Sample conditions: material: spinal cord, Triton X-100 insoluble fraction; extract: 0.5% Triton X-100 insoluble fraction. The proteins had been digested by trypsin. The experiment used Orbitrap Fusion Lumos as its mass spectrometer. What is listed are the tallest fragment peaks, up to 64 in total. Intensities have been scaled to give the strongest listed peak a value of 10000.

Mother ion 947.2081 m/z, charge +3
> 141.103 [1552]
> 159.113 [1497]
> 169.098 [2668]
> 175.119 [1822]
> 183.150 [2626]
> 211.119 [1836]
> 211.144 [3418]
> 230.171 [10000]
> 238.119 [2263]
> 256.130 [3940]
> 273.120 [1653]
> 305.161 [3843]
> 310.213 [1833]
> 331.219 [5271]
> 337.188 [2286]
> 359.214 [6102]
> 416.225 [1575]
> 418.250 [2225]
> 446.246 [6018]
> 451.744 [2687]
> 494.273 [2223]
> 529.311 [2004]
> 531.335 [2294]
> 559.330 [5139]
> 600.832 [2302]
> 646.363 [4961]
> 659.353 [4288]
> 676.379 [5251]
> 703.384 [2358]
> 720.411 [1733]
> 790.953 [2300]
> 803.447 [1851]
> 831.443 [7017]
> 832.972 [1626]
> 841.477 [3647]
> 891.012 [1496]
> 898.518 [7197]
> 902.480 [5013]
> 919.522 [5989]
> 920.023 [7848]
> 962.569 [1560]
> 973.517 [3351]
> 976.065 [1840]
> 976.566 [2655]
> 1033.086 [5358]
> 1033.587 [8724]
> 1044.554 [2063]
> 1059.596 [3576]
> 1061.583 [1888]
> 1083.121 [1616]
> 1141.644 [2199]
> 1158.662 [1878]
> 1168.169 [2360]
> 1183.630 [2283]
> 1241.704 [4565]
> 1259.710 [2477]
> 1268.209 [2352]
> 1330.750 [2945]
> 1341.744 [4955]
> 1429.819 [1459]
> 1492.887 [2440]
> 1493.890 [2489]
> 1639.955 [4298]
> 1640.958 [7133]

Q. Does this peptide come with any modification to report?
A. Yes. Modification list: a TMT 6/10/11-plex tag on the N-terminus.

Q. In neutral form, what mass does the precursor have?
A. Result 2838.602 Da; calc: (m/z − 1.00728) × 3.

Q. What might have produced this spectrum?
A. (tmt)-ESLSGQAAARPLVATVGLNVPASVRF, 0.99

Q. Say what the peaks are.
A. 141.103 = PA-CO internal, 169.098 = PA internal, 183.150 = PL-CO internal, 211.144 = PL internal, 230.171 = whole tag, 238.119 = PAS-H2O internal, 256.130 = PAS internal, 273.120 = SGQ internal, 305.161 = y2-NH3, 310.213 = PLV internal, 331.219 = a1, 359.214 = b1, 418.250 = a2, 446.246 = b2, 531.335 = a3, 559.330 = b3, 600.832 = b10²⁺, 646.363 = b4, 659.353 = y6-NH3, 676.379 = y6, 703.384 = b5, 790.953 = b14²⁺, 803.447 = a6, 831.443 = b6, 841.477 = b15²⁺, 891.012 = b16²⁺, 902.480 = b7, 919.522 = b17²⁺, 920.023 = b17²⁺+i, 973.517 = b8, 976.065 = b18²⁺, 976.566 = b18²⁺+i, 1033.086 = b19²⁺, 1033.587 = b19²⁺+i, 1044.554 = b9, 1059.596 = y10, 1141.644 = y11-NH3, 1158.662 = y11, 1183.630 = b10-NH3, 1241.704 = y12-H2O, 1259.710 = y12, 1330.750 = y13, 1429.819 = y14, 1639.955 = y16, 1640.958 = y16+i

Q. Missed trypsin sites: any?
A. 1, namely after R25.

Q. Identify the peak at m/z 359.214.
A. Assignment for m/z 359.214: b1, i.e. the first residue (E), charge 1+.